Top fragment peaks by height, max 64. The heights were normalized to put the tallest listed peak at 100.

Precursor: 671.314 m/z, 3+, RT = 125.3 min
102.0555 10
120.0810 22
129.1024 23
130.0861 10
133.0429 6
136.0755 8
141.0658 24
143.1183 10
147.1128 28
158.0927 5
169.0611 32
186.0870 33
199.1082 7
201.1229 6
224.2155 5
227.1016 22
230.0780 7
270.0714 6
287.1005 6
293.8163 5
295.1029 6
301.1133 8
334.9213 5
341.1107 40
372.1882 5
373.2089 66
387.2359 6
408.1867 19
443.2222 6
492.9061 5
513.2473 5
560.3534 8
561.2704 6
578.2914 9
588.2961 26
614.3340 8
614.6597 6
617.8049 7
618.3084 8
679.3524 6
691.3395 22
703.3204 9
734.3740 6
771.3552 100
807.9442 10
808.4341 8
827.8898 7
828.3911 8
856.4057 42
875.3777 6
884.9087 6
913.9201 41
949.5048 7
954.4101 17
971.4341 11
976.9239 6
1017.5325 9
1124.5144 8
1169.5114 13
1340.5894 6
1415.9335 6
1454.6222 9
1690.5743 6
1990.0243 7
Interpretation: ANN[Deamidated]GIC[Carbamidomethyl]FLRFDDTNPEK (0.99)
Modifications: deamidation on N3 and carbamidomethylation on C6; Matched intensity: 66%; Cleavages seen: 10 of 16; From protein: Glutamine--tRNA ligase (QARS1, P47897); Location: 293-309; Organism: Homo sapiens; Observed mass: 2010.920 Da; Residues whose order the peaks leave open: A1-N2, L8-D11, T13-N14, P15-E16
Assigned peaks:
* 102.0555 = imm. E
* 120.0810 = imm. F
* 129.1024 = y1-18
* 130.0861 = y1-17
* 133.0429 = imm. C(cam)
* 147.1128 = y1
* 158.0927 = a2
* 169.0611 = b2-17
* 186.0870 = b2
* 199.1082 = PE-28 internal
* 227.1016 = PE internal
* 230.0780 = NN[Deamidated] internal
* 287.1005 = NN[Deamidated]G internal
* 301.1133 = b3
* 341.1107 = b4-17
* 373.2089 = y3
* 588.2961 = y5
* 617.8049 = y10(2+)
* 618.3084 = y10(2+) isotope
* 691.3395 = y11(2+)
* 703.3204 = y6
* 771.3552 = y12(2+)
* 827.8898 = y13(2+)
* 828.3911 = y13(2+) isotope
* 856.4057 = y14(2+)
* 913.9201 = y15(2+)

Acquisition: The sample was obtained from Homo sapiens. Sample details: method: Q Exactive, LC-MS/MS. Digested with trypsin. Spectra were acquired by HCD fragmentation.